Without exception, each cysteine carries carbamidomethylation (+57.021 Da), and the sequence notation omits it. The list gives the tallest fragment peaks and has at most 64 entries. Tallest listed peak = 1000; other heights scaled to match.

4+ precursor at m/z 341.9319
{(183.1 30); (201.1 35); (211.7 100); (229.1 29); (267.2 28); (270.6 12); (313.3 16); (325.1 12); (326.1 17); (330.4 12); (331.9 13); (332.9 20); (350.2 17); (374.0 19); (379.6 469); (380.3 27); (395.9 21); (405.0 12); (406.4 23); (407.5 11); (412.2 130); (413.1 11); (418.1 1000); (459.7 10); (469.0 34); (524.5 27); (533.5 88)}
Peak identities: 201.1 -> a2, 211.7 -> y3++, 229.1 -> b2, 379.6 -> y9+++, 418.1 -> y10+++, 469.0 -> y7++, 524.5 -> y8-H2O++, 533.5 -> y8++
Proposed peptides:
  LDAEKQEEFKK (firm)
PTMs: none
Molecular formula: C60H97N15O21
Theoretical neutral mass: 1363.6983 Da
Error: +0.1 ppm
Share of listed intensity explained: 80%
Backbone bonds with an ion: 5 of 10
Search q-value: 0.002
Stretches of unproven order: K5-E8, F9-K11

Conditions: Sample: Oryza sativa. Recorded for this sample: material: undifferentiated cultured cells; extract: tryptic digest. enzyme=trypsin. MS used: LTQ Orbitrap. The fragment scans are low resolution (about ±0.5 m/z).